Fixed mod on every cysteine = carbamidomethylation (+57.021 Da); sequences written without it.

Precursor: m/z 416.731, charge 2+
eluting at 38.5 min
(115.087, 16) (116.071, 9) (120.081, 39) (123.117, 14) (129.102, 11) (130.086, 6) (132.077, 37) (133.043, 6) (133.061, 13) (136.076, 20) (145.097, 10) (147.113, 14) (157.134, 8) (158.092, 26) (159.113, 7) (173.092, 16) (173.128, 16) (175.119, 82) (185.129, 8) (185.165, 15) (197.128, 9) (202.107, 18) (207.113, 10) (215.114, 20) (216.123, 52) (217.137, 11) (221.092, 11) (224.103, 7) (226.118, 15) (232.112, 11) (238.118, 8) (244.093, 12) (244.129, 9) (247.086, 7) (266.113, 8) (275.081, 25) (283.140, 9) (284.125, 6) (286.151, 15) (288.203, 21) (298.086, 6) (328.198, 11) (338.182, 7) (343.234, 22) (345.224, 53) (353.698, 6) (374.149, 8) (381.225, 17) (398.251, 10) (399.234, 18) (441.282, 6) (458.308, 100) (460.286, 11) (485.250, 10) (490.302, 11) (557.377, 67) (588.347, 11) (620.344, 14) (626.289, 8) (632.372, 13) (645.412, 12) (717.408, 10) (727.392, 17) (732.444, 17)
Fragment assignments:
mz,ion
175.119,y1
288.203,y2
345.224,y3
458.308,y4
557.377,y5
717.408,y6
275.081,b2
374.149,b3
158.092,y1-NH3
328.198,y3-NH3
441.282,y4-NH3
247.086,a2
133.043,imm. C(cam)
ID: NCVLGLR isolated at M+1 (prob. 0.90)
Mods: only the fixed ones; Chemical formula: C34H62N12O10S; Explained intensity: 38%; Backbone bonds with an ion: 6 of 6; Order not fixed by the main ion series: none

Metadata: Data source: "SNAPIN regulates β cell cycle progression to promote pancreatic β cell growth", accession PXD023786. Biological source: Mus musculus. The sample: strain: Min6; material: pancreatic beta cell line cells; treatment: anti-Flag pull-down; extract: Flag immunoprecipitation eluate. Digested with trypsin. Acquisition details: instrument Orbitrap Fusion Lumos, fragmentation HCD.